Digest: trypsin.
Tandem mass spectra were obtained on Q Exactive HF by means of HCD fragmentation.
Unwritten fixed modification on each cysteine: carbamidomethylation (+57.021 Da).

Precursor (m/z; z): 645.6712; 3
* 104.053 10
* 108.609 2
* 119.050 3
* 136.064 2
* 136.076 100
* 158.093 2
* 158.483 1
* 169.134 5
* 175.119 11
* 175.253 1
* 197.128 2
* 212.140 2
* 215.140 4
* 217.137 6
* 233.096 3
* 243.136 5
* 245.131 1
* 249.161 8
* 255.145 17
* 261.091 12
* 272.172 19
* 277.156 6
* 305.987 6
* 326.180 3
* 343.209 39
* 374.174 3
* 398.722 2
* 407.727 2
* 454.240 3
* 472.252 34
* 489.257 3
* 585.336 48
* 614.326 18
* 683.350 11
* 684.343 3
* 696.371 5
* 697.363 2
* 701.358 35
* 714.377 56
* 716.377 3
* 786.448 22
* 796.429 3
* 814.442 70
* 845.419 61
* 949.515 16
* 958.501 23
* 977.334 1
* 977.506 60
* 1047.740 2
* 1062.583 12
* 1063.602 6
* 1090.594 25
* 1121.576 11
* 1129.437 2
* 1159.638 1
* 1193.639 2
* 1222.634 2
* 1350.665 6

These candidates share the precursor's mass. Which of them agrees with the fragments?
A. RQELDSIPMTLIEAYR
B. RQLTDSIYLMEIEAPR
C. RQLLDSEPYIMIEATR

Which one? B, RQLTDSIYLMEIEAPR. Matches among the b and y ions: 2 for A, 17 for B and 2 for C.

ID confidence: firm
Matched peaks:
104.053 → imm M
136.076 → imm Y
158.093 → y1-NH3
175.119 → y1
197.128 → int(LT-H2O)
215.140 → int(LT)
217.137 → int(LM-CO)
233.096 → int(ME-CO)
243.136 → int(EI)
245.131 → int(LM)
249.161 → int(IY-CO)
255.145 → y2-NH3
261.091 → int(ME)
272.172 → y2
277.156 → int(IY)
326.180 → y3-NH3
343.209 → y3
374.174 → int(LME)
398.722 → b7-H2O++
407.727 → b7++
454.240 → y4-H2O
472.252 → y4
489.257 → b8++
585.336 → y5
614.326 → b5
683.350 → b6-H2O
696.371 → y6-H2O
701.358 → b6
714.377 → y6
786.448 → a7
796.429 → b7-H2O
814.442 → b7
845.419 → y7
949.515 → a8
958.501 → y8
977.506 → b8
1090.594 → b9
1121.576 → y9
1350.665 → b11